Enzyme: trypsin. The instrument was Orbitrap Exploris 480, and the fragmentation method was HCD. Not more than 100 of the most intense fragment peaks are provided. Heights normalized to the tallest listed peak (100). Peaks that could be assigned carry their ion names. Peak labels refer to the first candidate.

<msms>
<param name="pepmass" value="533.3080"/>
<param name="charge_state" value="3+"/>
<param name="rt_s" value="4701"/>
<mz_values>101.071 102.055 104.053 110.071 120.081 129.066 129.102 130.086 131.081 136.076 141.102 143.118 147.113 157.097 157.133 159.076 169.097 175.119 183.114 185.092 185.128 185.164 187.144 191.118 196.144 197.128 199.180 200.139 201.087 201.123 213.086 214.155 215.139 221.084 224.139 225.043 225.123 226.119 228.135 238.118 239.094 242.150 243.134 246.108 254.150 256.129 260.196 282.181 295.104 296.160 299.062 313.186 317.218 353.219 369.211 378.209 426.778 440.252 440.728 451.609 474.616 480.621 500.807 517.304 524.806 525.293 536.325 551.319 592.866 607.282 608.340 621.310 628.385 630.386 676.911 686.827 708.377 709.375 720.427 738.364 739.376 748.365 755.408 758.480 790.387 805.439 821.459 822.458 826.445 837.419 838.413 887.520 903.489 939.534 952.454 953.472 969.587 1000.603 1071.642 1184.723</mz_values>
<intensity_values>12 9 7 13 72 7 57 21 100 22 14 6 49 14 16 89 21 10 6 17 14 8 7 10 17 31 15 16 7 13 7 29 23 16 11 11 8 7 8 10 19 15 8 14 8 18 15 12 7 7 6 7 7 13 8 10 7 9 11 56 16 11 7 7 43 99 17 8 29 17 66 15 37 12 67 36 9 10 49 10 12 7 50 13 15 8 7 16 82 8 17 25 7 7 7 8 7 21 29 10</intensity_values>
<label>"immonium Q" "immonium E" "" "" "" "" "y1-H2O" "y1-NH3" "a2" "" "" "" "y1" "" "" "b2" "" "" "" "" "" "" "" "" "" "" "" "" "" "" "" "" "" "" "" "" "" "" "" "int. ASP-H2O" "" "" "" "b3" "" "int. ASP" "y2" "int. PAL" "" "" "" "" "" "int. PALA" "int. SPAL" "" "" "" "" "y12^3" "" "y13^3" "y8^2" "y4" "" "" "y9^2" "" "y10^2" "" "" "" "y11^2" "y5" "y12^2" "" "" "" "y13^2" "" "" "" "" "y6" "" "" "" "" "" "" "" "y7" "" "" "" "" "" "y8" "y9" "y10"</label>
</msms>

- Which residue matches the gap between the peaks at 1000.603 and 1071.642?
  The spacing of 71.039 matches alanine (A), whose residue mass is 71.037.

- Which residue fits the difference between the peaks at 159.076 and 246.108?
  Gap: 87.032 | Match: serine (S) | Residue mass: 87.032

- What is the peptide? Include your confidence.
  SASPALAIEKLEQLK [99%]